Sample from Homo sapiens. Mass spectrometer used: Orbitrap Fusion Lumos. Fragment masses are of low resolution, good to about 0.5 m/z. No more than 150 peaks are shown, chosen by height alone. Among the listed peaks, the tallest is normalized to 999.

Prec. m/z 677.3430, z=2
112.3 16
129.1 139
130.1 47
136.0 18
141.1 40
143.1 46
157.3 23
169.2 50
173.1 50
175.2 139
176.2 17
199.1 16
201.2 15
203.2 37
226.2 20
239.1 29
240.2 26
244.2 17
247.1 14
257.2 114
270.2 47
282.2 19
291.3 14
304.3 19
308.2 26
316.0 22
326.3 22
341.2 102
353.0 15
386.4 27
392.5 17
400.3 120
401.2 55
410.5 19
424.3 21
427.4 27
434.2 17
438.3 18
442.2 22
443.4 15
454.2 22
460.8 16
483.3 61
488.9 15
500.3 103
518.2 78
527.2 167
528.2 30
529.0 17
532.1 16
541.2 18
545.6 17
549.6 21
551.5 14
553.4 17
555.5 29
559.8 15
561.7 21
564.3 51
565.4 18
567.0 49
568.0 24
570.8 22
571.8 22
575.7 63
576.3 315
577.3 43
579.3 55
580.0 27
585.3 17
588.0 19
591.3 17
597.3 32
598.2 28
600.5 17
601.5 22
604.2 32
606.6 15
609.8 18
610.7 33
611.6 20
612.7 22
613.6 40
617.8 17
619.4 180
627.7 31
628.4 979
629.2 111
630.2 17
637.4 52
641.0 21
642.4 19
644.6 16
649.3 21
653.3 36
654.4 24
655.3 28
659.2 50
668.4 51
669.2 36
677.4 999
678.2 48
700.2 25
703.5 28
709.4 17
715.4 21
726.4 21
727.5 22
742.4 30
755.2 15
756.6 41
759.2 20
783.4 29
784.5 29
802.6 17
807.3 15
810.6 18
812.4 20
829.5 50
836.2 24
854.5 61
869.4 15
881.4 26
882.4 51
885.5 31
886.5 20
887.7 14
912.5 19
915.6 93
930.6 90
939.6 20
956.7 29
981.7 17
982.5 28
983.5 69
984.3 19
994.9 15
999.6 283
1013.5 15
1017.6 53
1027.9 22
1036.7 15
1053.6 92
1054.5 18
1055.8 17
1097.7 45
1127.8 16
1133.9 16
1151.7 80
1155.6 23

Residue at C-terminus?
The residue is arginine (R).

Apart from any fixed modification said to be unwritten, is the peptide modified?
Yes. Modification(s): phosphorylation on S3.

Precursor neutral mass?
Subtract 1.00728 from the m/z and multiply the result by 2: 1352.671 Da.

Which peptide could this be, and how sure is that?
{"KKS(+79.97)TSLEPVER": "95%"}

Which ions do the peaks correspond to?
175.2,y1
239.1,b2-18
257.2,b2
326.3,b3-98
424.3,b3
427.4,b4-98
483.3,y4-17
500.3,y4
628.4,precursor-98^2
742.4,y6
756.6,b7-98
829.5,y7
854.5,b7
930.6,y8
999.6,y9-98
1151.7,a10

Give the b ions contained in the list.
b2, b3 and b7.

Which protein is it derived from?
Actin filament-associated protein 1-like 2 (AFAP1L2, Q8N4X5), residues 342 to 352.

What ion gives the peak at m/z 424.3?
At m/z 424.3 the ion is b3, which denotes the first 3 residues (KKS), charge 1+.